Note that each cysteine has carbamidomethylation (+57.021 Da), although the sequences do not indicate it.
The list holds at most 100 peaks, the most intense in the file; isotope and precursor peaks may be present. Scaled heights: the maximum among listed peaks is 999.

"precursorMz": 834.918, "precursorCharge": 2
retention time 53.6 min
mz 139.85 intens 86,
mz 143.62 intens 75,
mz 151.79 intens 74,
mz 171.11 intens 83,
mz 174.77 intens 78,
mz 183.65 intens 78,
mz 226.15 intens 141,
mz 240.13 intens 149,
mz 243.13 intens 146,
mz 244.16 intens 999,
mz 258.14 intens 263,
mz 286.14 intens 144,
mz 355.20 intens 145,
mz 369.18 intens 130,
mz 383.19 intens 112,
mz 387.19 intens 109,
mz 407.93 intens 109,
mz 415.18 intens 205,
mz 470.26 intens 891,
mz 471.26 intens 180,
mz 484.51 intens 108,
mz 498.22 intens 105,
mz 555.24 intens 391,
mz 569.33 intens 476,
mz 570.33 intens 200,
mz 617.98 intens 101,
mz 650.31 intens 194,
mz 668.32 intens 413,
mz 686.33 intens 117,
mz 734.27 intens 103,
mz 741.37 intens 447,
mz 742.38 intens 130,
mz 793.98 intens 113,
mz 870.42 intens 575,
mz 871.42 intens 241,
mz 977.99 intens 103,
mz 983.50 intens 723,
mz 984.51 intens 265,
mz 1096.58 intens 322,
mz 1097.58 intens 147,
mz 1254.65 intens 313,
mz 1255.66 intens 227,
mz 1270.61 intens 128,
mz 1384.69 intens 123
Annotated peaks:
y2	244.16
y4	470.26
y5	569.33
y7	741.37
y8	870.42
y9	983.50
y10	1096.58
y12	1254.65
b3	286.14
b4	415.18
b7	686.33
y2-H2O	226.15
y3-H2O	355.20
b6-H2O	555.24
b7-H2O	668.32
a3	258.14
a4	387.19
internal GL	171.11
internal LE	243.13
internal GDVP	369.18
y4 isotope	471.26
y5 isotope	570.33
y7 isotope	742.38
y8 isotope	871.42
y9 isotope	984.51
y10 isotope	1097.58
y12 isotope	1255.66
Ranking:
  N(+0.98)GLEGTLIEGDVPEPK | 99%
Molecular formula: C72H117N17O28 | Monoisotopic mass: 1667.8254 Da | Explained intensity: 82% | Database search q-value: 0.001 | Residues whose order the peaks leave open: N1-L3, G5-T6, G10-D11, P13-E14, P15-K16

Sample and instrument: This one is from Mycolicibacterium smegmatis. Sample details: material: cells; genotype: CarD-FLAG; treatment: anhydrotetracycline induction; dose: 1 ng/mL anhydrotetracycline; time: exponential phase (6 h); medium: Middlebrook 7H9 with 0.2% glycerol and 0.05% Tween 80; extract: anti-FLAG immunoprecipitation eluate. Proteolysis was carried out with trypsin. The spectra come from Orbitrap Fusion Lumos, and fragmentation was by HCD.